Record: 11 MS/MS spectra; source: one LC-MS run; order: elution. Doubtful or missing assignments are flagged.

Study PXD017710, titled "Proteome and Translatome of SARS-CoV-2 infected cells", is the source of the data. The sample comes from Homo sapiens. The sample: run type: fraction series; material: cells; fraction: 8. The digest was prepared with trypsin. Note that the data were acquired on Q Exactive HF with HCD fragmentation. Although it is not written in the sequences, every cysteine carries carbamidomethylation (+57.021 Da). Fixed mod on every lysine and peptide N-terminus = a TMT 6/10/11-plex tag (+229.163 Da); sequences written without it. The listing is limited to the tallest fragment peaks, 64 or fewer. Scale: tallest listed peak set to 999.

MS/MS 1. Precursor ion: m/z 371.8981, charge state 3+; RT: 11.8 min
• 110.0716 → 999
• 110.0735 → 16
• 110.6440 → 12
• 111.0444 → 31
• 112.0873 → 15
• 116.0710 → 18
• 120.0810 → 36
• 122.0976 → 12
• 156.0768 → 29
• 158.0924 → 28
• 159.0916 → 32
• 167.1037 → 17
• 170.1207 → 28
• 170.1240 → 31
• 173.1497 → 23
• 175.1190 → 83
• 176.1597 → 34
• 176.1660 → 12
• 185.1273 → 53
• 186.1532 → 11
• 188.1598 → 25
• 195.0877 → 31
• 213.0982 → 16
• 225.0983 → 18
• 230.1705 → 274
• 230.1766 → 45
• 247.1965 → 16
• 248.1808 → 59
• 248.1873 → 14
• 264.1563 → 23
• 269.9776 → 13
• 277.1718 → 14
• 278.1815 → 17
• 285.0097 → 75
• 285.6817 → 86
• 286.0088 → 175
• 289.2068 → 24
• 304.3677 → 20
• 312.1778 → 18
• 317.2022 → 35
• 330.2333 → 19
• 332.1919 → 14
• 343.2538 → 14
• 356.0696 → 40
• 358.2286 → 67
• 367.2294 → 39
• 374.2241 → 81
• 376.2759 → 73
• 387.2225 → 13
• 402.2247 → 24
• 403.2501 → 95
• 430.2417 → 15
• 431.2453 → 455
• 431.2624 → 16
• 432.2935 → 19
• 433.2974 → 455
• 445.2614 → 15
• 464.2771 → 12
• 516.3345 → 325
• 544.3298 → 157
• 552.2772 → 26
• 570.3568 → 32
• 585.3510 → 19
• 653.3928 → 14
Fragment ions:
110.07: H immonium
433.30: y2
431.25: b3
516.33: a4
230.17: cleaved tag
544.33: b4
403.25: a3
285.68: y3^2
374.22: b2
376.28: y1
317.20: b1
570.36: y3
195.09: internal HG
289.21: a1
332.19: b5-H2O^2
277.17: y3-NH3^2
Assignment: SGGLHGK (prob. 0.95)
Mass error: +1.5 ppm
Matched intensity: 69%
Residues the ladder does not order: none

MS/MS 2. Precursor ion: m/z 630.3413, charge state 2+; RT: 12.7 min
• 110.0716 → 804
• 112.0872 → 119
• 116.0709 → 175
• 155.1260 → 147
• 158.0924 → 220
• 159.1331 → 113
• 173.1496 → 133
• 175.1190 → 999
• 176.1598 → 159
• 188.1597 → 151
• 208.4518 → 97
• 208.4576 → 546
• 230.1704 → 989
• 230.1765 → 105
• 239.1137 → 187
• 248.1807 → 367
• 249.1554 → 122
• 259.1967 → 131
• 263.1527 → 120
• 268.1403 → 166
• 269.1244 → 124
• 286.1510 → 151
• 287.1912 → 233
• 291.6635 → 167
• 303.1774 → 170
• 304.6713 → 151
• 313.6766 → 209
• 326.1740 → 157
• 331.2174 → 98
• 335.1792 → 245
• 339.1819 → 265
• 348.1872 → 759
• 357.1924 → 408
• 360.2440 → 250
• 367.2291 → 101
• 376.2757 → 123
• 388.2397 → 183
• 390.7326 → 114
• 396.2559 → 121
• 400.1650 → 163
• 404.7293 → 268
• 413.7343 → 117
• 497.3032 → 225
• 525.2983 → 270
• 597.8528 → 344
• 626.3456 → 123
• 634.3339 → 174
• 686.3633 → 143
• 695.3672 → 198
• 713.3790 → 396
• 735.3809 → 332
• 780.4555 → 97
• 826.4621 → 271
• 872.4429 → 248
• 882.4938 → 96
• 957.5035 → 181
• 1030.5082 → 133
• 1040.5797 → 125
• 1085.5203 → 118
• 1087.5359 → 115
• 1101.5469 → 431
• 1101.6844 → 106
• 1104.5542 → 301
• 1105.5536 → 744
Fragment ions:
175.12: y1
230.17: cleaved tag
110.07: H immonium
348.19: b5-H2O^2
357.19: b5^2
713.38: b5
735.38: y6
826.46: b6
525.30: b3
404.73: b6-H2O^2
360.24: a2
872.44: y7
287.19: b1
497.30: a3
158.09: y1-NH3
313.68: b4^2
695.37: b5-H2O
239.11: internal TH
388.24: b2
957.50: b7
634.33: y5
303.18: y2
304.67: b4-H2O^2
286.15: y2-NH3
259.20: a1
626.35: b4
112.09: R-NH3 immonium
413.73: b6^2
Assignment: GTHTSLMQR (prob. 0.99)
Mass error: +2.0 ppm
Matched intensity: 56%
Residues the ladder does not order: none

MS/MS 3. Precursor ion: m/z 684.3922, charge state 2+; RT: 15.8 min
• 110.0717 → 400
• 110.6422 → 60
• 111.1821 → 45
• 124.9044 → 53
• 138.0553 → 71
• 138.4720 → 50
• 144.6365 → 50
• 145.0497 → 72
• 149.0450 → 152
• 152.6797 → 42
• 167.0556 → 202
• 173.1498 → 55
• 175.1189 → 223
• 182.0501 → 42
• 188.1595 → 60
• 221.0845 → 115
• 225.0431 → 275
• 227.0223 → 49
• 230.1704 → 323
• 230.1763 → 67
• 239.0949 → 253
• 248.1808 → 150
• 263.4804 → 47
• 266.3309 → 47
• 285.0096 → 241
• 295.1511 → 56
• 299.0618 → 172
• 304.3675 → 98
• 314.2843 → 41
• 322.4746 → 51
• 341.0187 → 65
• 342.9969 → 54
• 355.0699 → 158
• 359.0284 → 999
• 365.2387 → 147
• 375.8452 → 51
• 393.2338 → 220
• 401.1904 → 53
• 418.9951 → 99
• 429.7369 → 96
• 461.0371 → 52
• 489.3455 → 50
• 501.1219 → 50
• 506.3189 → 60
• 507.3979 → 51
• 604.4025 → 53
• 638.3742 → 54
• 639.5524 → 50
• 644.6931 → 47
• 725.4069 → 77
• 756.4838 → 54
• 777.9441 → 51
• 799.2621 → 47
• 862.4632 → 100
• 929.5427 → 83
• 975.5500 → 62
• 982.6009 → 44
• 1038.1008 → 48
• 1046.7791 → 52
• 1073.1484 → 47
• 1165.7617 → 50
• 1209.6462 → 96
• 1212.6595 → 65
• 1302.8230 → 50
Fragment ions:
110.07: H immonium
230.17: cleaved tag
175.12: y1
393.23: b1
365.24: a1
862.46: y8
429.74: b6^2
725.41: y7
975.55: y9
506.32: b2
295.15: y2-NH3
638.37: y6
Assignment: YIHSAGVVHR (prob. 0.99)
Mass error: +1.9 ppm
Matched intensity: 26%
Residues the ladder does not order: A5-G6, V7-H9

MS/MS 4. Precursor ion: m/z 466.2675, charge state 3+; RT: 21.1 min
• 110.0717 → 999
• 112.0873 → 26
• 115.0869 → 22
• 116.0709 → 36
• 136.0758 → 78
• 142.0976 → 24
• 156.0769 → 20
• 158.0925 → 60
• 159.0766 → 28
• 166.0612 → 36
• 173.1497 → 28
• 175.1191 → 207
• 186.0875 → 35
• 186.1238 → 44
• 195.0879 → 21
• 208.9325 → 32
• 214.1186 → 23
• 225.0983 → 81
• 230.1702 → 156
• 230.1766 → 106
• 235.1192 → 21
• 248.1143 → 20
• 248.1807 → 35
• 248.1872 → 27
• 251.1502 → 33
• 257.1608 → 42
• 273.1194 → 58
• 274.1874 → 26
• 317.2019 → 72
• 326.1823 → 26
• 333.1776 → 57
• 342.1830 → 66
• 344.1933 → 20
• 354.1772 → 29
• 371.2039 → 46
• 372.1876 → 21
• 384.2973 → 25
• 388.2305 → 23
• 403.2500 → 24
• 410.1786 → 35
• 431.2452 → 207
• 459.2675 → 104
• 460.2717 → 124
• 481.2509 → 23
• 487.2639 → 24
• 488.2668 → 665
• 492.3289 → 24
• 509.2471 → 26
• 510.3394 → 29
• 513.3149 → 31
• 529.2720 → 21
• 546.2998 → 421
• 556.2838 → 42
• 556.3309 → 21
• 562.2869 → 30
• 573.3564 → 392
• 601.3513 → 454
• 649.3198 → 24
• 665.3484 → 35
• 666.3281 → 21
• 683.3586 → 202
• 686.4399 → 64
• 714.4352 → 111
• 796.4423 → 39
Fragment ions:
110.07: H immonium
488.27: b3
601.35: b4
546.30: y5
573.36: a4
175.12: y1
431.25: b2
683.36: y6
230.17: cleaved tag
714.44: b5
459.27: y4
225.10: internal HS
317.20: b1
342.18: y6^2
686.44: a5
158.09: y1-NH3
273.12: internal SAN
333.18: y6-H2O^2
371.20: y3-NH3
186.12: internal NV-CO
257.16: y2-NH3
796.44: y7
665.35: y6-H2O
410.18: internal HSAN
186.09: internal AN
251.15: internal IH
159.08: internal SA
112.09: R-NH3 immonium
274.19: y2
403.25: a2
214.12: internal NV
388.23: y3
666.33: y6-NH3
529.27: y5-NH3
372.19: internal SANV
Assignment: SNGLIHSANVR (prob. 0.99)
Mass error: +1.5 ppm
Matched intensity: 83%
Residues the ladder does not order: none

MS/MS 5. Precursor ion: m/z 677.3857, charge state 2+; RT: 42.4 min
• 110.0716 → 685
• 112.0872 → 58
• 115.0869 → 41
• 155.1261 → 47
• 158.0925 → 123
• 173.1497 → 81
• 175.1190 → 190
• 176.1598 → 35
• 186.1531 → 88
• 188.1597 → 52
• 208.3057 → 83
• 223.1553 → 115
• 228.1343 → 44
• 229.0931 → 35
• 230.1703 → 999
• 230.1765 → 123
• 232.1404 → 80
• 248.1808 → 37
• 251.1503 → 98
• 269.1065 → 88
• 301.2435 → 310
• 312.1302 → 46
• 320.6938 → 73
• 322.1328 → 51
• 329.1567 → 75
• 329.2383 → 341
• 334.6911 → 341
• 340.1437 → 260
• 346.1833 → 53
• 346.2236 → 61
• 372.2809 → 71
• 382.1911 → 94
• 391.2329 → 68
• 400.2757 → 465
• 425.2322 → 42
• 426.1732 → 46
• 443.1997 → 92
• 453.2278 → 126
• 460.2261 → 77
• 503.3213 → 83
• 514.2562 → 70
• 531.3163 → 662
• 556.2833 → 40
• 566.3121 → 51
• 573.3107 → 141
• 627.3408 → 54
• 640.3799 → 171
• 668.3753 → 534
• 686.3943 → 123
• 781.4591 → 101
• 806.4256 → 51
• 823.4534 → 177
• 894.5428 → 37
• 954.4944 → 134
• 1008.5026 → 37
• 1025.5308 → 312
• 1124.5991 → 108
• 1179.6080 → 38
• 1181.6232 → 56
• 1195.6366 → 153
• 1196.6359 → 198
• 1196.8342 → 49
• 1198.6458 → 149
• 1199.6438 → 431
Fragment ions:
230.17: cleaved tag
110.07: H immonium
531.32: b3
668.38: b4
400.28: b2
329.24: b1
1025.53: y9
301.24: a1
340.14: internal AMH
175.12: y1
823.45: y7
640.38: a4
573.31: y5
954.49: y8
453.23: internal AMHI
686.39: y6
158.09: y1-NH3
223.16: internal HI-CO
781.46: b5
251.15: internal HI
382.19: internal MHI
443.20: y4-NH3
269.11: internal MH
503.32: a3
232.14: y2
460.23: y4
329.16: y3-NH3
372.28: a2
391.23: b5^2
112.09: R-NH3 immonium
346.18: y3
806.43: y7-NH3
228.13: internal LN
556.28: y5-NH3
894.54: b6
1008.50: y9-NH3
229.09: internal NN
Assignment: VAMHILNNGR (prob. 0.99)
Mass error: +1.4 ppm
Matched intensity: 73%
Residues the ladder does not order: none

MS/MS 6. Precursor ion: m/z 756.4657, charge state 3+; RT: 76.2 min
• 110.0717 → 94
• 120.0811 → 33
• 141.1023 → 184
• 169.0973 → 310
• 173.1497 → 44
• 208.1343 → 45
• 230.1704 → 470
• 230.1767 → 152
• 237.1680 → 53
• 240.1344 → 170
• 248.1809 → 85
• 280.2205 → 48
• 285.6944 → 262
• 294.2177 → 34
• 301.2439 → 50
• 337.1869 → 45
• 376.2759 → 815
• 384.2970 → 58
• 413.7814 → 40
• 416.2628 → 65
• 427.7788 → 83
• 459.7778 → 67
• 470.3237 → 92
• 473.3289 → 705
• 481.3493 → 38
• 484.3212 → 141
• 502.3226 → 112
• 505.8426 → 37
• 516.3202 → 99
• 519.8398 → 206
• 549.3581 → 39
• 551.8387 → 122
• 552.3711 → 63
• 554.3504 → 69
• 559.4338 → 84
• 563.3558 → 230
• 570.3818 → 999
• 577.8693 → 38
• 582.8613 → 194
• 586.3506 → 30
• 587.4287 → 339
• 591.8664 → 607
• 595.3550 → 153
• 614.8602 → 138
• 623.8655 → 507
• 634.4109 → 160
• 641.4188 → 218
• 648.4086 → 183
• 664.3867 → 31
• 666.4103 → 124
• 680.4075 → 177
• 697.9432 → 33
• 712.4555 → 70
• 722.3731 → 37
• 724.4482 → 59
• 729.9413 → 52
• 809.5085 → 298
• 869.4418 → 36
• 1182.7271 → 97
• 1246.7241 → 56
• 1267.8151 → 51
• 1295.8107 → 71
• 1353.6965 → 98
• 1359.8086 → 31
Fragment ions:
570.38: y3
376.28: y1
473.33: y2
623.87: b8^2
230.17: cleaved tag
587.43: b1
169.10: internal PA
809.51: y6
285.69: y3^2
641.42: y4
141.10: internal PA-CO
680.41: b9^2
240.13: internal PAA
595.36: b7^2
614.86: b8-H2O^2
666.41: y12-H2O^2
551.84: b6^2
516.32: b5^2
1182.73: b8-CH4SO
559.43: a1
1295.81: b9-CH4SO
712.46: y5
459.78: b4^2
416.26: b3^2
552.37: y3-H2O
1246.72: b8
237.17: y2^2
729.94: b10^2
337.19: internal PAAP
294.22: b1^2
1359.81: b9
586.35: b7-H2O^2
Assignment: KPM[+15.9949]SLASGLVPAAPPK (prob. 0.99)
Mass error: +2.7 ppm
Matched intensity: 68%
Residues the ladder does not order: P2-M3

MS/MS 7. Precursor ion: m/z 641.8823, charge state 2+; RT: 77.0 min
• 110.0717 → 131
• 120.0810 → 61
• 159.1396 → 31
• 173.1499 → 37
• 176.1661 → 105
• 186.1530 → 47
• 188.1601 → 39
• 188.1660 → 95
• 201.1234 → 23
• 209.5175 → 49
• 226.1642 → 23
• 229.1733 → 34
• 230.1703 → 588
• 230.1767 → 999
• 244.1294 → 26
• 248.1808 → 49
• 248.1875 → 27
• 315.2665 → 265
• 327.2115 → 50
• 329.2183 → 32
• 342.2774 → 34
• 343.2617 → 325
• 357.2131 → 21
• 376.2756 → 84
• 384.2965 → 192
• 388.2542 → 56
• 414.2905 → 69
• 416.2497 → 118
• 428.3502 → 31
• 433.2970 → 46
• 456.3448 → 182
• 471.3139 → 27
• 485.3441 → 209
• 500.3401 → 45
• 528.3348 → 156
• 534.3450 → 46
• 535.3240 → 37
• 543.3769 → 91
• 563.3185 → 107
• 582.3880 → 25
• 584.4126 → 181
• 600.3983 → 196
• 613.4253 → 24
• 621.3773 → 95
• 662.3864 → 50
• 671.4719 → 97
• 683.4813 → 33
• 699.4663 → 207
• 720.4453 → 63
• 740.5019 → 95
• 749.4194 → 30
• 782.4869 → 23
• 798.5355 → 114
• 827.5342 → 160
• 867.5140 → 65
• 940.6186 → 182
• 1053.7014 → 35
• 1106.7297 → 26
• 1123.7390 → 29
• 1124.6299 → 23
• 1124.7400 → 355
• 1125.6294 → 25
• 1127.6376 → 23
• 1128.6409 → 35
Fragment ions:
230.17: cleaved tag
416.25: b1
563.32: b2
621.38: y4
376.28: y1
867.51: y6
720.45: y5
120.08: F immonium
388.25: a1
662.39: b3
534.35: y3
433.30: y2
535.32: a2
749.42: b4
Assignment: WFVSTGK (prob. 0.90)
Mass error: +1.0 ppm
Matched intensity: 21%
Residues the ladder does not order: none

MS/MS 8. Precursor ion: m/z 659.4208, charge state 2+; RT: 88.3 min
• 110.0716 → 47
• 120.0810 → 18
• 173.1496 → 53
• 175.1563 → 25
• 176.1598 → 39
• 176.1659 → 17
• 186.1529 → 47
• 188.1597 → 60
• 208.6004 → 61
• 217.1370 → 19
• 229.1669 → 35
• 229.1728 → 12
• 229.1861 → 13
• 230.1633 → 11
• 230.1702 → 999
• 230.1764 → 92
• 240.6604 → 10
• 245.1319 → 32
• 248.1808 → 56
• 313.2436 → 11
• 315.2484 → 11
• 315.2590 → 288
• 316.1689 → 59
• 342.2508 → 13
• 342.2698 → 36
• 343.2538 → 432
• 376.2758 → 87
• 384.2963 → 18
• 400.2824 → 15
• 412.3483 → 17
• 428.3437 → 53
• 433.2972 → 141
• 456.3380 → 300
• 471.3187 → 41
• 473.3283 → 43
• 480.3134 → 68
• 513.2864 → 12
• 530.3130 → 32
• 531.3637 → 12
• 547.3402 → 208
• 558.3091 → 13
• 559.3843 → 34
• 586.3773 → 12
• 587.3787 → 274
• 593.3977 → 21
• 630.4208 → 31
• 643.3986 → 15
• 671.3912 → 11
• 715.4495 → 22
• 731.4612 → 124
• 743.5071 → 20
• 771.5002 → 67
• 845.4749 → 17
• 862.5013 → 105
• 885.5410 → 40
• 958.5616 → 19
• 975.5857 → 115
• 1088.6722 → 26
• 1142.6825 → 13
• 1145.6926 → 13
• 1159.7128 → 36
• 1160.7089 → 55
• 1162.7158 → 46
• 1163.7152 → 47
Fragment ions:
230.17: cleaved tag
343.25: b1
456.34: b2
315.26: a1
587.38: b3
547.34: y3
433.30: y2
731.46: y5
975.59: y7
862.50: y6
376.28: y1
771.50: b5
316.17: internal LMA
428.34: a2
885.54: b6
559.38: a3
245.13: internal LM
530.31: y3-NH3
743.51: a5
217.14: internal LM-CO
958.56: y7-NH3
845.47: y6-NH3
643.40: y4-NH3
Assignment: ILMAINGK (prob. 0.99)
Mass error: +1.1 ppm
Matched intensity: 74%
Residues the ladder does not order: A4-I5

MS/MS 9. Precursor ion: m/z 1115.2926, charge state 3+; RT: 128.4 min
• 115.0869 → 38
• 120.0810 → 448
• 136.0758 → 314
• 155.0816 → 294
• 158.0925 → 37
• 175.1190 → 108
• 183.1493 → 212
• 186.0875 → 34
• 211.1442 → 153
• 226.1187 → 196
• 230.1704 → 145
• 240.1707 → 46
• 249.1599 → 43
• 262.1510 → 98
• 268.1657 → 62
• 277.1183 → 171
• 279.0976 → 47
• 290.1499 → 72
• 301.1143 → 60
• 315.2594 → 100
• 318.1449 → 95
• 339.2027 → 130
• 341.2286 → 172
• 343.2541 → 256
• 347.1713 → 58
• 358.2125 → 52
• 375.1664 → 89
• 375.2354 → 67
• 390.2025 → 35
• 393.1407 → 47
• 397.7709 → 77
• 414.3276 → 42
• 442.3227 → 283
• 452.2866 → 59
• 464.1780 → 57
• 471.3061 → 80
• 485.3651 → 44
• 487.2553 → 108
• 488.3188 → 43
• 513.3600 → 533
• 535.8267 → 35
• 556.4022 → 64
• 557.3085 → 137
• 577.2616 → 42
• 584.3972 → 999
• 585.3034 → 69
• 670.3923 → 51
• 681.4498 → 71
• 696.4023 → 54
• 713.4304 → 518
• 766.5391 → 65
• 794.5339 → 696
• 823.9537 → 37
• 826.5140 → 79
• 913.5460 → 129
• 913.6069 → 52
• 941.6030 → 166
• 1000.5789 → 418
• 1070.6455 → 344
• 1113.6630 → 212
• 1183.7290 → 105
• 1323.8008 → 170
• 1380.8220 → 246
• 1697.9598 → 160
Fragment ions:
584.40: b4
794.53: b6
513.36: b3
713.43: y6
120.08: F immonium
1000.58: y9
1070.65: b8
136.08: Y immonium
155.08: internal PG
442.32: b2
343.25: b1
1380.82: y13
1113.66: y10
183.15: internal PL-CO
226.12: internal PQ
277.12: internal FE
1323.80: y12
941.60: b7
1697.96: y16
211.14: internal PL
230.17: cleaved tag
339.20: internal LPQ
913.55: y8
175.12: y1
487.26: internal PLFE
1183.73: b9
315.26: a1
262.15: y2
318.14: internal PGY
375.17: internal PGYG
826.51: y7
681.45: b5
585.30: internal PGYGPI
375.24: y3
766.54: a6
556.40: a4
268.17: internal GPI
301.11: internal DNA
452.29: internal LPQL
464.18: internal YDNA
696.40: y6-NH3
913.61: a7
358.21: y3-NH3
279.10: internal YD
393.14: internal YDN
485.37: a3
488.32: y4
414.33: a2
158.09: y1-NH3
390.20: internal LFE
186.09: internal NA
Assignment: LVAAPLFELYDNAPGYGPIISSLPQLLSR (prob. 0.99)
Mass error: +3.9 ppm
Matched intensity: 91%
Residues the ladder does not order: Y10-A13, P14-Y16, P18-I19, P24-Q25

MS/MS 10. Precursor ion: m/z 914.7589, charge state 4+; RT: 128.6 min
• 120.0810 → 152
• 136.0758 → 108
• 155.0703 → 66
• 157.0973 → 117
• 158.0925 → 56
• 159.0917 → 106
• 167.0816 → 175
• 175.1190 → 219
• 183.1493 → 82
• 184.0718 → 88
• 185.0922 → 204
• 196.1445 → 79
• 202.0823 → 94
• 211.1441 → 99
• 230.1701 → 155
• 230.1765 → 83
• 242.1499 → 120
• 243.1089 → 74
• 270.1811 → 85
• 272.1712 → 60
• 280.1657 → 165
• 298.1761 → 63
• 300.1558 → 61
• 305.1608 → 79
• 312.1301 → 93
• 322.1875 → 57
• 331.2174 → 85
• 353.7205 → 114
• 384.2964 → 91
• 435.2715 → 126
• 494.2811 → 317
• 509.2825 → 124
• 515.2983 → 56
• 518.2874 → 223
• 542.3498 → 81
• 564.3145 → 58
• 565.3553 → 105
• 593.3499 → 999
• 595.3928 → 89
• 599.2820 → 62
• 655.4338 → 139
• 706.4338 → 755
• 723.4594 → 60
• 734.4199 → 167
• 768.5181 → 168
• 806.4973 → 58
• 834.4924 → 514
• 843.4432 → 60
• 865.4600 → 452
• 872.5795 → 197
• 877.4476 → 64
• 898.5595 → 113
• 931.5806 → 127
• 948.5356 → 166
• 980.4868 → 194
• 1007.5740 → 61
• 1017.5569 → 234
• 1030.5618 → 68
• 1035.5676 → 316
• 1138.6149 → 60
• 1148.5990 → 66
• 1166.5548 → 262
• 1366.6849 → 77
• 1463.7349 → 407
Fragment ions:
175.12: y1
768.52: b5
230.17: cleaved tag
120.08: F immonium
655.43: b4
931.58: b6
136.08: Y immonium
595.39: y5
542.35: b3
272.17: y2
158.09: y1-NH3
Assignment: LQALIYPVLQALDFNTPSYQQNVNTPILPR (prob. 0.60)

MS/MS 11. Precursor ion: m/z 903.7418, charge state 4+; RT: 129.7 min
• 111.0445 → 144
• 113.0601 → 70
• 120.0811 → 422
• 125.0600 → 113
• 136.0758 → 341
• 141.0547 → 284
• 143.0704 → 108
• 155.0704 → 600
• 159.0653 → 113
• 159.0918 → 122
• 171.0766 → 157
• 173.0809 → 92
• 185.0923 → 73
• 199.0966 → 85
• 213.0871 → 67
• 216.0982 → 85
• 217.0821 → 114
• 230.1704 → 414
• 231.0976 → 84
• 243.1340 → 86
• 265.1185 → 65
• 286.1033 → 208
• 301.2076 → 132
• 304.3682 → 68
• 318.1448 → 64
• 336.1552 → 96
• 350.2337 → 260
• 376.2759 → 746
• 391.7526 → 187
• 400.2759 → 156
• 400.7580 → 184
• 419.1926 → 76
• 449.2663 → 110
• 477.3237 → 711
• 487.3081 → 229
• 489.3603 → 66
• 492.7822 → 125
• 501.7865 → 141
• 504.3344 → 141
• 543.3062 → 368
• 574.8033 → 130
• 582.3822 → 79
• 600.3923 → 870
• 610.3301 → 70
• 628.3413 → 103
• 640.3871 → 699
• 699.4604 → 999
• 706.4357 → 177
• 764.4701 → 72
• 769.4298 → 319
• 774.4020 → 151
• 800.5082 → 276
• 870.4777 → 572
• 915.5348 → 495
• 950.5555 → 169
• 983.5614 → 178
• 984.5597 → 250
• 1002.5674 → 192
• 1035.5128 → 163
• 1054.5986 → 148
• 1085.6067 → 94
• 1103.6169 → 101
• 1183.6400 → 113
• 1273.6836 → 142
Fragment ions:
699.46: b5
600.39: b4
376.28: y1
477.32: y2
640.39: y3
870.48: y5
915.53: b7
120.08: F immonium
230.17: cleaved tag
136.08: Y immonium
769.43: y4
800.51: b6
984.56: b8-H2O
487.31: b3
1002.57: b8
983.56: y6
400.28: b2
1054.60: y7
1273.68: b11-H2O
301.21: b1
217.08: internal TD
1183.64: y8
1103.62: b9
336.16: internal STF
1085.61: b9-H2O
243.13: internal IE
216.10: internal SQ
231.10: internal TE
582.38: b4-H2O
213.09: internal TE-H2O
265.12: internal TY
318.14: internal STF-H2O
Assignment: AVSLVTDSTSTFLSQTTYALIEAITEYTK (prob. 0.99)
Mass error: +2.9 ppm
Matched intensity: 65%
Residues the ladder does not order: S10-I21